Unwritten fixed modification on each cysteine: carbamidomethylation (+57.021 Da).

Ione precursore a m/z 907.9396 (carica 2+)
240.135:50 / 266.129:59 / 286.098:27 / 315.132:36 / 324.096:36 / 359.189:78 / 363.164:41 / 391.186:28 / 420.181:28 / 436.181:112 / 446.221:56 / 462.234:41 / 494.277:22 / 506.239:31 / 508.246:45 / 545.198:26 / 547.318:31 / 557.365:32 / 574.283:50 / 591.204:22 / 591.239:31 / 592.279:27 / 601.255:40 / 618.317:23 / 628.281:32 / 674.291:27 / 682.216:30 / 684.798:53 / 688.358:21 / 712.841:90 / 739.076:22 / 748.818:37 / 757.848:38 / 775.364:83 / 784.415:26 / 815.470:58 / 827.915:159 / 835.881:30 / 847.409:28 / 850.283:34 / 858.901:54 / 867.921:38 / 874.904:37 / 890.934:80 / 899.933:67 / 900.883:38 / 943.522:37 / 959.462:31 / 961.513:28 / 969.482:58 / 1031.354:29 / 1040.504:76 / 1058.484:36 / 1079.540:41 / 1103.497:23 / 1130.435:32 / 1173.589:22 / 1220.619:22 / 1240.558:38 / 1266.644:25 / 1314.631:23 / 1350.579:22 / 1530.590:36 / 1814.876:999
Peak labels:
436.181: y3 +CEK
775.364: y6 +PEI
1103.497: y9 +QEA
1240.558: y10 +H
712.841: y12++ +AI
462.234: b4
969.482: b8
1040.504: b9 +A
1814.876: p
Match: YQVAIHQEAPEICEK, probability 90%
Modified residues: only the fixed ones; Elemental formula: C79H123N21O26S; Theoretical neutral mass: 1813.8669 Da; Precursor error: -1.2 ppm; Backbone bonds with an ion: 7 of 14; Neutral mass: 1813.865 Da

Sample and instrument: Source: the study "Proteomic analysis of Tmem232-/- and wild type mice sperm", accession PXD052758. Source organism: Mus musculus. Proteolysis was carried out with trypsin. MS instrument: timsTOF Pro. Multiply charged fragments may be listed at their singly charged m/z, since the data were charge-deconvoluted.